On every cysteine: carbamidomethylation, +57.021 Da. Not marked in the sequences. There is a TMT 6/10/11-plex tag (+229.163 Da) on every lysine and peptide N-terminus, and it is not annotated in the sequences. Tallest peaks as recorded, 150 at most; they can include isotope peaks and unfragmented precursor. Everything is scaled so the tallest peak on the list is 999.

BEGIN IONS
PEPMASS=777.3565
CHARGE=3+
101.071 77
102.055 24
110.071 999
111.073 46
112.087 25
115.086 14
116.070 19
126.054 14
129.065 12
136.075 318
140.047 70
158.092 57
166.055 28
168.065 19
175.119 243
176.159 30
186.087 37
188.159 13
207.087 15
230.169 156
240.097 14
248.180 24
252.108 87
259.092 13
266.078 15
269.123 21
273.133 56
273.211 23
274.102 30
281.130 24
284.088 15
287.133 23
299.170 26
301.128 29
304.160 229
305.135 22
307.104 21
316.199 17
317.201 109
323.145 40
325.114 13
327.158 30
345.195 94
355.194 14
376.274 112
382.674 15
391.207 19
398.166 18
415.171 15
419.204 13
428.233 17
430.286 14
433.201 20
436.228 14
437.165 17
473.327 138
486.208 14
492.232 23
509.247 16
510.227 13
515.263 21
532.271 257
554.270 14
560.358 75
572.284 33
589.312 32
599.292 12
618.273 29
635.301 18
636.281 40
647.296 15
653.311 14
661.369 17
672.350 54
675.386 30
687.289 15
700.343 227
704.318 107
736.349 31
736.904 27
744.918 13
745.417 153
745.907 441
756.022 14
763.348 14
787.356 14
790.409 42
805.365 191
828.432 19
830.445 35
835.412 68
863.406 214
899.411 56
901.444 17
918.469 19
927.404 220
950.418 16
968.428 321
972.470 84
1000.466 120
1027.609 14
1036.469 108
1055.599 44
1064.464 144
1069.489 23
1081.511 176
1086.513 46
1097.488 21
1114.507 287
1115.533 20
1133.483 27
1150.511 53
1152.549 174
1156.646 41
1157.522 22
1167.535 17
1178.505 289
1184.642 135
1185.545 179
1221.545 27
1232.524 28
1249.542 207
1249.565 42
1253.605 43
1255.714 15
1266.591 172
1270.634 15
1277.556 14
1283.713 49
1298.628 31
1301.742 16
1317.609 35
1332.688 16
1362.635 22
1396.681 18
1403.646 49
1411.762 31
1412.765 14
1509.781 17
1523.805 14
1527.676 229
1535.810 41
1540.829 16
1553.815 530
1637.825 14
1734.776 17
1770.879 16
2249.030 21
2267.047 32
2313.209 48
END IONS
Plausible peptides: {"DM(ox)SGQYHNALYTGDVEER": 0.99}
Modified residues: oxidation on M2; Calculated monoisotopic mass: 2329.0484 Da; Matched intensity: 65%; Bond coverage: 15 of 17; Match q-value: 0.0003; Order not fixed by the main ion series: S3-G4, Q5-Y6
Ion assignments: 101.071 Q immonium | 102.055 E immonium | 110.071 H immonium | 111.073 H immonium+i | 112.087 R-NH3 immonium | 136.075 Y immonium | 158.092 y1-NH3 | 175.119 y1 | 186.087 GQ internal | 230.169 tag ion | 252.108 HN internal | 259.092 EE internal | 273.133 YH-CO internal | 274.102 TGD internal | 287.133 y2-NH3 | 299.170 NAL internal | 301.128 YH internal | 304.160 y2 | 317.201 a1 | 323.145 HNA internal | 345.195 b1 | 415.171 YHN internal | 428.233 b2-CH4SO | 433.201 y3 | 436.228 HNAL internal | 437.165 YTGD internal | 486.208 GQYH internal | 492.232 b2 | 515.263 b3-CH4SO | 532.271 y4 | 572.284 b4-CH4SO | 618.273 b4-H2O | 636.281 b4 | 647.296 y5 | 687.289 y6-NH3 | 700.343 b5-CH4SO | 704.318 y6 | 756.022 p-CH4SO(3+) | 763.348 b11(2+) | 787.356 y7-H2O | 805.365 y7 | 863.406 b6-CH4SO | 899.411 a6 | 927.404 b6 | 950.418 y8-H2O | 968.428 y8 | 1000.466 b7-CH4SO | 1036.469 a7 | 1064.464 b7 | 1081.511 y9 | 1114.507 b8-CH4SO | 1150.511 a8 | 1152.549 y10 | 1178.505 b8 | 1185.545 b9-CH4SO | 1221.545 a9 | 1232.524 b9-NH3 | 1249.542 b9 | 1249.565 y11-NH3 | 1266.591 y11 | 1298.628 b10-CH4SO | 1362.635 b10 | 1403.646 y12 | 1734.776 y15-NH3

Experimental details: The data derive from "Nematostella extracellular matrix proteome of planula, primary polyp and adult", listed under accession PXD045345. organism=Nematostella vectensis. Proteins were subjected to digestion with trypsin. Measured on Q Exactive.